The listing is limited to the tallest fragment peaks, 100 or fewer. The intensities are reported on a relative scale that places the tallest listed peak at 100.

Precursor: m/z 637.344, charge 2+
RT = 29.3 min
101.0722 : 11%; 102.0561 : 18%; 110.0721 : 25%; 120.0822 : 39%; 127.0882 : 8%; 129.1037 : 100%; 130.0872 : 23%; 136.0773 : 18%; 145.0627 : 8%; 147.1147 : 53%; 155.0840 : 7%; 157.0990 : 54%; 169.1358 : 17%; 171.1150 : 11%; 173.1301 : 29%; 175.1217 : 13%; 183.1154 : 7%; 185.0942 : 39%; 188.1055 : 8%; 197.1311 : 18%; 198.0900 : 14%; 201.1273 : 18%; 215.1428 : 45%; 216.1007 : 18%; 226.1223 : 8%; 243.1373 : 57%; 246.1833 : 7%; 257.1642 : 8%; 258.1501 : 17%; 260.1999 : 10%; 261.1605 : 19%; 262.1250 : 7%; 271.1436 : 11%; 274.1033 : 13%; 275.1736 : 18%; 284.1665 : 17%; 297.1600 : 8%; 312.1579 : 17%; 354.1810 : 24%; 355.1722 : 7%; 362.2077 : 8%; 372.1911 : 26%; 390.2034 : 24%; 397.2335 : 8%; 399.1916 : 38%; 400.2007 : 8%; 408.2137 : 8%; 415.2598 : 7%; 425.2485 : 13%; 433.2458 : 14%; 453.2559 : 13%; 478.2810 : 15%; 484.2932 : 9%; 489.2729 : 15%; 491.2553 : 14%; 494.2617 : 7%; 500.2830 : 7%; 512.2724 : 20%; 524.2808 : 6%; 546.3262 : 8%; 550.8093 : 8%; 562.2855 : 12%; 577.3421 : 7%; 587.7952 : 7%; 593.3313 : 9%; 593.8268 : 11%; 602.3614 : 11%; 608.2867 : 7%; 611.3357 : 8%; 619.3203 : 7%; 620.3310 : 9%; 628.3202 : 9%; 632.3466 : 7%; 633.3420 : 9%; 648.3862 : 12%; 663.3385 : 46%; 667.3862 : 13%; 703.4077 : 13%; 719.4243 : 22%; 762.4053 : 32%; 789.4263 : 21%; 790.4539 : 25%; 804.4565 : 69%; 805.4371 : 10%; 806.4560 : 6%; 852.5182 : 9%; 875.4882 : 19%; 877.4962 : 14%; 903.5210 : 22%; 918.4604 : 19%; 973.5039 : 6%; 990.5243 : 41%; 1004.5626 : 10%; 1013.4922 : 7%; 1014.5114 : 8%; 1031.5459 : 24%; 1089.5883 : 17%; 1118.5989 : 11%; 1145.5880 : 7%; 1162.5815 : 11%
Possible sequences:
1) SPVDLVTATDQK	99%
Modifications: none | Bonds covered: 11 of 11 | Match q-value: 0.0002 | Species: Homo sapiens | Termini: one end was not made by the enzyme | Order taken from the database: none
Ions assigned: imm(Q) at 101.07; y1-H2O+ at 129.10; y1-NH3+ at 130.09; y1+ at 147.11; a2+ at 157.10; b2+ at 185.09; y2-H2O+ at 257.16; y2-NH3+ at 258.15; y2+ at 275.17; b3+ at 284.17; int. PVD at 312.16; y3-H2O+ at 372.19; y3+ at 390.20; b4+ at 399.19; y4+ at 491.26; b5-H2O+ at 494.26; b5+ at 512.27; y5+ at 562.29; b6-H2O+ at 593.33; y11++ at 593.83; b6+ at 611.34; y6+ at 663.34; y7+ at 762.41; y8+ at 875.49; y9-NH3+ at 973.50; y9+ at 990.52; y10+ at 1089.59

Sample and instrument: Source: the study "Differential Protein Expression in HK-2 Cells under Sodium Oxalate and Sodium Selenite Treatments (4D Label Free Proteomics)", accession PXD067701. Derived from Homo sapiens. Recorded for this sample: strain: HK-2; material: cells. The proteins had been digested by trypsin. The peptide ions were fragmented by HCD; the mass spectrometer was Q Exactive.